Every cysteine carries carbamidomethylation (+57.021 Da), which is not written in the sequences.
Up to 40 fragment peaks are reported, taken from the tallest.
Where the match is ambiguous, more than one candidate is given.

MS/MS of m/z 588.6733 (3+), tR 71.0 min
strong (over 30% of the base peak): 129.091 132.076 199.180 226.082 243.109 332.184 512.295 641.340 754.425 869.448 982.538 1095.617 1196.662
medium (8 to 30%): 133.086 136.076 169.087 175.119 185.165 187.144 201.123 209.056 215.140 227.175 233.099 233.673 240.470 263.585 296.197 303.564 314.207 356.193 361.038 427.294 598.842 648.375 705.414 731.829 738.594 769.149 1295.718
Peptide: NQLIVTLLDLESHLR (0.99)
Precursor mass error: +2.2 ppm; Intensity explained: 67%; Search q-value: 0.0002; Neutral mass: 1762.998 Da; Order not fixed by the main ion series: N1-Q2, S12-L14
Labelled peaks: 175.119 [y1], 187.144 [internal TL-CO], 199.180 [internal LI-CO], 201.123 [internal VT], 215.140 [internal TL], 226.082 [b2-NH3], 227.175 [internal LI], 243.109 [b2], 296.197 [internal IVT-H2O], 314.207 [internal IVT], 356.193 [b3], 427.294 [internal LIVT], 512.295 [y4], 598.842 [y10(2+)], 641.340 [y5], 648.375 [y11(2+)], 754.425 [y6], 869.448 [y7], 982.538 [y8], 1095.617 [y9], 1196.662 [y10], 1295.718 [y11]

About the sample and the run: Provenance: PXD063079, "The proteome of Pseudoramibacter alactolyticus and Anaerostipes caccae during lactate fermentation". Organisms in this study: Anaerostipes caccae and Pseudoramibacter alactolyticus. Sample conditions: material: cells; time: mid-exponential phase. The proteins had been digested by trypsin. Peptides were fragmented with HCD and the spectra were recorded on Q Exactive.